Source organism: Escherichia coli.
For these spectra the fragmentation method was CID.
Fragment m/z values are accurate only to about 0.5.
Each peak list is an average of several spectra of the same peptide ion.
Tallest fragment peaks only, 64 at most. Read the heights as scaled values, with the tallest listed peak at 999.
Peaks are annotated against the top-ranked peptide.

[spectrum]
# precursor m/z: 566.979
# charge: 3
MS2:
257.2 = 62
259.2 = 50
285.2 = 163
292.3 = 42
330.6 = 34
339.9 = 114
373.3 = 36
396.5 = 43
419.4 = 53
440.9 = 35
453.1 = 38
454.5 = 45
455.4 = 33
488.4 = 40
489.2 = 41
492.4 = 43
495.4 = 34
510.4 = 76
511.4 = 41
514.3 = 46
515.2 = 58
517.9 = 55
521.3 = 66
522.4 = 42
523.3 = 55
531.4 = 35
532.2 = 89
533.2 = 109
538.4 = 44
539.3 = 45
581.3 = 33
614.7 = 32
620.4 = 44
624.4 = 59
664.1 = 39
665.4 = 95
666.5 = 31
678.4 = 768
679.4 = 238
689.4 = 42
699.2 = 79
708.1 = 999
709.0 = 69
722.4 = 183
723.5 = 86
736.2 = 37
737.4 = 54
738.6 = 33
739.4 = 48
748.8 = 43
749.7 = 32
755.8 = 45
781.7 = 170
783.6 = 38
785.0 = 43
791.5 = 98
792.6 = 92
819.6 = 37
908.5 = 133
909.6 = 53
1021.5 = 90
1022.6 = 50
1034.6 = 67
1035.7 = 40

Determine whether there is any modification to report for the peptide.
No modification to report.

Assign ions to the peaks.
y3 +TPR	373.3
y4 +H	510.4
y5 +A	581.3
y6 +P	678.4
y7 +L	791.5
y9 +GW	1034.6
y9^2	517.9
y13^2	708.1
y14^2 +F	781.7
b2 +HF	285.2
b6	665.4
b7 +G	722.4
b8 +W	908.5
b9 +L	1021.5
a2	257.2
b6+i	666.5
y6+i	679.4
b7+i	723.5
b8+i	909.6
b9+i	1022.6
y9+i	1035.7

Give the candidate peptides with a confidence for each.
{"HFPALVGWLPAHTPR": "very high"}

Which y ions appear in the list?
y3, y4, y5, y6, y7, y9, y13 and y14.

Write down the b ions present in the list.
b2, b6, b7, b8 and b9.

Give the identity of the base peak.
m/z 708.1 is y13^2: the last 13 residues (PALVGWLPAHTPR), charge 2+.